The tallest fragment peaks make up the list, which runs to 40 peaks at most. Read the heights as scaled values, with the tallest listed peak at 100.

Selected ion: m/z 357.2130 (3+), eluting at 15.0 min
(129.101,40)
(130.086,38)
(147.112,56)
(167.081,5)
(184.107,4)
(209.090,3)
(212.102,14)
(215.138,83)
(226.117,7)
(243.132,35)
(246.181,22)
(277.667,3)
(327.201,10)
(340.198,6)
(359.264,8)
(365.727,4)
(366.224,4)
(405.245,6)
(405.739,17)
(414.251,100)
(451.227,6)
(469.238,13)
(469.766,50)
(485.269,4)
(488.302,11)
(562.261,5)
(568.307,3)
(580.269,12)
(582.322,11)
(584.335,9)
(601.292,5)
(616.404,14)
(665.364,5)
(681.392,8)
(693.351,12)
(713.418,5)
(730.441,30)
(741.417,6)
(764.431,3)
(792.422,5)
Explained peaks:
- y(1), 147.112
- y(2), 246.181
- y(3), 359.264
- y(4), 488.302
- y(5), 616.404
- y(6), 730.441
- y(6)^2, 365.727
- y(7)^2, 414.251
- b(2), 243.132
- b(5), 582.322
- y(1)-H2O, 129.101
- y(1)-NH3, 130.086
- y(6)-NH3, 713.418
- y(7)-H2O^2, 405.245
- y(7)-NH3^2, 405.739
- y(8)-H2O^2, 469.766
- b(6)-H2O, 693.351
- a(2), 215.138
- PN-CO internal, 184.107
- PN internal, 212.102
- PNK internal, 340.198
- EPNK internal, 469.238
- NKEI internal, 485.269
- PNKEIV internal, 681.392
Leading candidate: IEPNKEIVK
Est. probability: 99%
Runners-up: none close
PTMs: none | Mass error: -0.7 ppm | Explained intensity: 87% | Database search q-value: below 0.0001

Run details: The sample originates from Caenorhabditis elegans. Proteolytic enzyme: trypsin. Mass spectrometer Orbitrap Exploris 480, fragmentation HCD.